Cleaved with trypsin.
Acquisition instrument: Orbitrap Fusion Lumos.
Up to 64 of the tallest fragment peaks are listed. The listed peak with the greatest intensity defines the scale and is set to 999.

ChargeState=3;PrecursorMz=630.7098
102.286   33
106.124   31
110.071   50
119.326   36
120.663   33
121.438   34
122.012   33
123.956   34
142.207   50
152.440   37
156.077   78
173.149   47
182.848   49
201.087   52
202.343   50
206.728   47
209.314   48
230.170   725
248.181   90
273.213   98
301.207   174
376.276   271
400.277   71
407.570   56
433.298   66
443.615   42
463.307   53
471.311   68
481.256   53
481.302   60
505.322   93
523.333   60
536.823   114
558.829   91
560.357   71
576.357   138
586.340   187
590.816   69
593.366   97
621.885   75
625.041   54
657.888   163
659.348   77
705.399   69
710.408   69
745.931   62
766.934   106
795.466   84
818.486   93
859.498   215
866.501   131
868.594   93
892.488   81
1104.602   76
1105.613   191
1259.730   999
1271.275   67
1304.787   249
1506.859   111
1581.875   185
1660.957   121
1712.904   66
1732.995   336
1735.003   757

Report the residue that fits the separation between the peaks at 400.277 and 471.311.
The gap comes to 71.034. The residue that fits is alanine (A), residue mass 71.037.

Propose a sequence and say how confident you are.
[TMT6plex]-AVADK[TMT6plex]ELEAEK[TMT6plex] - 99%

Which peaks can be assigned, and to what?
mz,ion
230.170,whole tag
273.213,a1
301.207,b1
376.276,y1
400.277,b2
471.311,b3
505.322,y2
536.823,b6^2
576.357,y3
586.340,b4
593.366,b7^2
625.041,parent-NH3^3
657.888,b8^2
705.399,y4
710.408,y8^2
745.931,y9^2
795.466,y10^2
818.486,y5
1304.787,y7

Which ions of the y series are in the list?
y1, y2, y3, y4, y5, y7, y8, y9 and y10.

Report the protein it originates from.
GRIP domain-containing protein (A0A8C0P4F9), residues 1057 to 1067 (shared; other genes: 6).

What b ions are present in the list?
b1, b2, b3, b4, b6, b7 and b8.